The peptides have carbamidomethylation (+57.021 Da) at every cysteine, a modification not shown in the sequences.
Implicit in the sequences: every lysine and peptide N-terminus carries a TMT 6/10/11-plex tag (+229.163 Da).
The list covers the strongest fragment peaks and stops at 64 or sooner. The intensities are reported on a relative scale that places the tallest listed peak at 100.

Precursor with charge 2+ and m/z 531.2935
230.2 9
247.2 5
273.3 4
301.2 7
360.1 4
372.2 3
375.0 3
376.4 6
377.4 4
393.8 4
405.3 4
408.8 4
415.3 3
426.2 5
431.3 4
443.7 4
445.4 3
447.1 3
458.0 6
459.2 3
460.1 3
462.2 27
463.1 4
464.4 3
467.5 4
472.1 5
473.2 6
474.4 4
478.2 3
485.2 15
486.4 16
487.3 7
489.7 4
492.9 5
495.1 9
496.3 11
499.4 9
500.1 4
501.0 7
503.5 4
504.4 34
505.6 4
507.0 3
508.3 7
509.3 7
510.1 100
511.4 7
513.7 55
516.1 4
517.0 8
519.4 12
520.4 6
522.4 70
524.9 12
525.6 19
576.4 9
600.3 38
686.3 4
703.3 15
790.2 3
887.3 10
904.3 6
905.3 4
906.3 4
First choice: EQLSAER
Match confidence: speculative
Close rivals: AALDGTER (speculative)
Matched peaks, taking the likeliest candidate: {"y4": 462.2, "y4+i": 463.1, "b2": 487.3, "prec-H2O(2+)": 522.4, "b3": 600.3, "y6-NH3": 686.3, "y6": 703.3, "b6": 887.3}

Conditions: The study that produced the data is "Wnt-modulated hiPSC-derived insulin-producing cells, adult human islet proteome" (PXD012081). Sample organism: Homo sapiens. Conditions of this sample: run type: fraction series; material: hiPSC-derived pancreatic endocrine cells and adult pancreatic islets (mixed in TMT pool); extract: basic pH reversed-phase peptide fraction. Digestion enzyme: trypsin. Spectra were recorded on Orbitrap Fusion using CID fragmentation. Fragment masses are of low resolution, good to about 0.5 m/z.